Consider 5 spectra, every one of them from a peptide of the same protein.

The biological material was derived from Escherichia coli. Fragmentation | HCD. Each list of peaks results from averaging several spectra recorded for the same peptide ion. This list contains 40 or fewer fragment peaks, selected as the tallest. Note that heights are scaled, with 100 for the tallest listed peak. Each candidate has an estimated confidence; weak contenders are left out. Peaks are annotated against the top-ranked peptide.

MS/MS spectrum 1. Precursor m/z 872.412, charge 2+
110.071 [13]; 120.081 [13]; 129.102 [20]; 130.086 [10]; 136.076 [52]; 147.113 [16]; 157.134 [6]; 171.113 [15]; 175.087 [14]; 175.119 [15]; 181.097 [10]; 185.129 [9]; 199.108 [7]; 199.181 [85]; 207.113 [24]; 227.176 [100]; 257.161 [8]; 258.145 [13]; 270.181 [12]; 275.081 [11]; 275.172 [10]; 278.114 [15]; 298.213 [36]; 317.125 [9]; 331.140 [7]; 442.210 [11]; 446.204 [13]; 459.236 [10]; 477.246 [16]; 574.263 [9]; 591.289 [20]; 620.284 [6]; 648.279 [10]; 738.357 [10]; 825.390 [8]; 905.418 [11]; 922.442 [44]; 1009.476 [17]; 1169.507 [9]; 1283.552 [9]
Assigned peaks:
147.113 y1 +K
275.172 y2 +Q
477.246 y3 +W(ox)
591.289 y4 +N
738.357 y5 +F
825.390 y6 +S
922.442 y7 +P
1009.476 y8 +S
1169.507 y9 +C(cam)
1283.552 y10 +N
227.176 b2 +LL
298.213 b3 +A
129.102 y1-H2O
130.086 y1-NH3
257.161 y2-H2O
258.145 y2-NH3
459.236 y3-H2O
574.263 y4-NH3
905.418 y7-NH3
199.181 a2
157.134 int. LA-CO
185.129 int. LA
275.081 int. NC(cam)
278.114 int. YN
317.125 int. NW(ox)
331.140 int. W(ox)Q
446.204 int. PSFN
648.279 int. PSFNW(ox)
120.081 Imm-F
136.076 Imm-Y
Call: LLAYNC(cam)SPSFNW(ox)QK
Confidence in the match: 99%

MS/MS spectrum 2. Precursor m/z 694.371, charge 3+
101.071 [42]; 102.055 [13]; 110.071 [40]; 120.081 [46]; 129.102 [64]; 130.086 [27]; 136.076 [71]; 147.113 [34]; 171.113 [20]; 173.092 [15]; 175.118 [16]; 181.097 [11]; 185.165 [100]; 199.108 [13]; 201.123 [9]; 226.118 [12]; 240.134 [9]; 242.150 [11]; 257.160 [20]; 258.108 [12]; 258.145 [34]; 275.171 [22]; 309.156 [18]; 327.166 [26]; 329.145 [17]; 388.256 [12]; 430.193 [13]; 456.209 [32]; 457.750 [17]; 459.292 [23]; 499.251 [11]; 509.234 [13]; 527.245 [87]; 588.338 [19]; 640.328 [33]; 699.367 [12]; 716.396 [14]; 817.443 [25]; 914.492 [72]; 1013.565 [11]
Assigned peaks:
147.113 y1 +K
275.171 y2 +Q
388.256 y3 +I
459.292 y4 +A
588.338 y5 +E
716.396 y6 +Q
817.443 y7 +T
914.492 y8 +P
457.750 y8^2+
1013.565 y9 +V
129.102 y1-H2O
130.086 y1-NH3
257.160 y2-H2O
258.145 y2-NH3
699.367 y6-NH3
309.156 int. PTQ-H2O
327.166 int. PTQ
329.145 int. QEA
430.193 int. TQEA
456.209 int. PTQE
527.245 int. PTQEA
640.328 int. PTQEAI
101.071 Imm-Q
102.055 Imm-E
110.071 Imm-H
Call: KC(cam)GHMGGKVLVPTQEAIQK
Confidence in the match: 99%

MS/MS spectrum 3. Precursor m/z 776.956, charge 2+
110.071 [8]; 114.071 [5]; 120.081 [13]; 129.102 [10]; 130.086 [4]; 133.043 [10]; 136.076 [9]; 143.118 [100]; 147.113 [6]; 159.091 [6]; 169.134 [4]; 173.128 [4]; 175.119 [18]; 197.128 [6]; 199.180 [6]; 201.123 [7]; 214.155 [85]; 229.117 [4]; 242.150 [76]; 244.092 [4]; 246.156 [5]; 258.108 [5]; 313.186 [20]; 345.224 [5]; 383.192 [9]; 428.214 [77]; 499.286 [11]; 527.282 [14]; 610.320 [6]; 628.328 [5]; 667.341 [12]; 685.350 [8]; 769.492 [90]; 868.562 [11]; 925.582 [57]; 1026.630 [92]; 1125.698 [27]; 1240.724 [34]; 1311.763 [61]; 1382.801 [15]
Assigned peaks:
175.119 y1 +R
246.156 y2 +A
345.224 y3 +V
769.492 y7
868.562 y8 +V
925.582 y9 +G
1026.630 y10 +T
1125.698 y11 +V
1240.724 y12 +D
1311.763 y13 +A
1382.801 y14 +A
242.150 b2 +(cam)-LA
313.186 b3 +A
428.214 b4 +D
527.282 b5 +V
628.328 b6 +T
685.350 b7 +G
610.320 b6-H2O
667.341 b7-H2O
143.118 a1
214.155 a2
499.286 a5
169.134 int. VP-CO
173.128 int. VT-CO
197.128 int. VP
201.123 int. VT
258.108 int. AAD
Call: (cam)-LAADVTGVPTLLVAR
Confidence in the match: 99%

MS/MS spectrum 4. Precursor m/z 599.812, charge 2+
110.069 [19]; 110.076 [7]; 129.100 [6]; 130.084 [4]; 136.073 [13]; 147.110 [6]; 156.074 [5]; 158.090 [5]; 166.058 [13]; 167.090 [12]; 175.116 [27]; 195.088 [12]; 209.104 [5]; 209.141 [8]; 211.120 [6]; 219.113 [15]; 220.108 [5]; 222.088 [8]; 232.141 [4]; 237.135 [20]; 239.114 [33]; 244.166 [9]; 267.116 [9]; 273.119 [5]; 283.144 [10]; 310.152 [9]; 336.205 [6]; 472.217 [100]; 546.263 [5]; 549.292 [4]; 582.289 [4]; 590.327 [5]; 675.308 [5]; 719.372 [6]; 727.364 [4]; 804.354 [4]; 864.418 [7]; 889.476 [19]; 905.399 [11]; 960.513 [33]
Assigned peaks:
590.327 y5
719.372 y6 +E
889.476 y8 +GI
960.513 y9 +A
549.292 y10^2+ +H
239.114 b2 +TH
310.152 b3 +A
211.120 a2
Call: THAGIEQAIS(ox)R
Confidence in the match: 99%

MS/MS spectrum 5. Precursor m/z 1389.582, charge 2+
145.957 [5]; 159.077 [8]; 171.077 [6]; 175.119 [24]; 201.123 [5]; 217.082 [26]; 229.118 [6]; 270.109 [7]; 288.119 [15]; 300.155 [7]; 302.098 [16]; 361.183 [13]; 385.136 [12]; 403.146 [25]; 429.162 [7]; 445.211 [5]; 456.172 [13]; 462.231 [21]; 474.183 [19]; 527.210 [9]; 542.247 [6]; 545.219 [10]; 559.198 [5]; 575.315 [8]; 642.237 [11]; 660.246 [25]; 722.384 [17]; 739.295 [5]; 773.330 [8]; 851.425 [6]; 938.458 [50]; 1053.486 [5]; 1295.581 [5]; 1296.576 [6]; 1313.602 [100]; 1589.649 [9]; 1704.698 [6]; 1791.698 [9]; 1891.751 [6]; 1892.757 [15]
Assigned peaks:
175.119 y1 +R
361.183 y3 +GE
462.231 y4 +T
575.315 y5 +I
722.384 y6 +F
851.425 y7 +E
938.458 y8 +S
1053.486 y9 +D
1313.602 y11 +PY
1589.649 y13 +C(cm)D
1791.698 y15 +SD
1892.757 y16 +T
217.082 b2 +TD
288.119 b3 +A
403.146 b4 +D
474.183 b5 +A
545.219 b6 +A
660.246 b7 +D
773.330 b8 +L
1295.581 y11-H2O
1296.576 y11-NH3
270.109 b3-H2O
385.136 b4-H2O
456.172 b5-H2O
527.210 b6-H2O
642.237 b7-H2O
159.077 int. TG
201.123 int. DL-CO
229.118 int. DL
300.155 int. ADL
302.098 int. DAD
739.295 int. PYDSEF
Call: TDADAADLITSDC(cm)DPYDSEFITGER
Confidence in the match: 99%

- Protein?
  Isocitrate lyase (aceA, P0A9G6).

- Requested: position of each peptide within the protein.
  KCGHMGGKVLVPTQEAIQK (194-212), LAADVTGVPTLLVAR (218-232), TDADAADLITSDCDPYDSEFITGER (233-257), THAGIEQAISR (265-275), LLAYNCSPSFNWQK (313-326).

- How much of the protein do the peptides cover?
  19% of the protein: 84 of 434 residues.